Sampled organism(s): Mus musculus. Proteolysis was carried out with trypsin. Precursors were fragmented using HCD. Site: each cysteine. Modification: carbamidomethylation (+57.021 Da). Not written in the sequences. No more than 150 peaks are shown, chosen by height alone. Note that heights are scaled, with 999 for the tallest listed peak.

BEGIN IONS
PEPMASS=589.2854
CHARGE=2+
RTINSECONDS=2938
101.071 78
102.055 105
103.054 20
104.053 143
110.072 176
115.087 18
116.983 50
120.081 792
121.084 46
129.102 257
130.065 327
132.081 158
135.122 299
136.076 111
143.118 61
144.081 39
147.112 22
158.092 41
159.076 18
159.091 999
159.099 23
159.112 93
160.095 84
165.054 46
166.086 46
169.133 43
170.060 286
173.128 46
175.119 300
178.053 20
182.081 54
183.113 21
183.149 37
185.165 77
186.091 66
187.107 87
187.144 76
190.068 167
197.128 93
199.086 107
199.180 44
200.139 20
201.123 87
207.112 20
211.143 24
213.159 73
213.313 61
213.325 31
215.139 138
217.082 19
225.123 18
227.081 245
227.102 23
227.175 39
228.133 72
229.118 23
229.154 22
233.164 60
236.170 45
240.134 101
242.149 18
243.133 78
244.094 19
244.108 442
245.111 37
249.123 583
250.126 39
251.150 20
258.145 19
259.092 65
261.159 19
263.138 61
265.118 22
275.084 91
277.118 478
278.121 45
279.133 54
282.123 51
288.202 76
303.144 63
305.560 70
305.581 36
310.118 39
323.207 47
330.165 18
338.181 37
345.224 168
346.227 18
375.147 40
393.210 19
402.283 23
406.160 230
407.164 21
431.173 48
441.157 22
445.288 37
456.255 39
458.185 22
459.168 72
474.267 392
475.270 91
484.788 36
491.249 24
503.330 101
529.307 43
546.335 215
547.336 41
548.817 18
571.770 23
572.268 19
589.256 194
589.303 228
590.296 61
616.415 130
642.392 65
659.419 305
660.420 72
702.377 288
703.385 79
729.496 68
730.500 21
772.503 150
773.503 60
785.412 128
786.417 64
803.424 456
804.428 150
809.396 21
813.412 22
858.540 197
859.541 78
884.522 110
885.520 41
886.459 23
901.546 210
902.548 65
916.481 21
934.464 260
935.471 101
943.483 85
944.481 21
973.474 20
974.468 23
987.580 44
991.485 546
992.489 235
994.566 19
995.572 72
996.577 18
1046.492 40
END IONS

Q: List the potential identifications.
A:
* WGMTLDEGIR - high

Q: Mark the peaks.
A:
175.119 y1
288.202 y2
345.224 y3
474.267 y4
702.377 y6
803.424 y7
934.464 y8
991.485 y9
244.108 b2
375.147 b3
158.092 y1-NH3
456.255 y4-H2O
785.412 y7-H2O
393.210 y7-H2O^2
973.474 y9-H2O
974.468 y9-NH3
458.185 b4-H2O
330.165 int TLD
102.055 immonium E
104.053 immonium M
159.091 immonium W
160.095 immonium W isotope
245.111 b2 isotope
346.227 y3 isotope
475.270 y4 isotope
703.385 y6 isotope
786.417 y7-H2O isotope
804.428 y7 isotope
935.471 y8 isotope
992.489 y9 isotope

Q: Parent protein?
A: Tubulointerstitial nephritis antigen-like (Tinagl1, Q99JR5), residues 165 to 174.

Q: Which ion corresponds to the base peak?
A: Peak m/z 159.091 -> immonium W: the immonium ion of tryptophan.

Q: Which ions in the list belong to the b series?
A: b2 and b3.

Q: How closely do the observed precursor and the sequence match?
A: Using the theoretical m/z of 589.2871, one obtains an error of -3.0 ppm.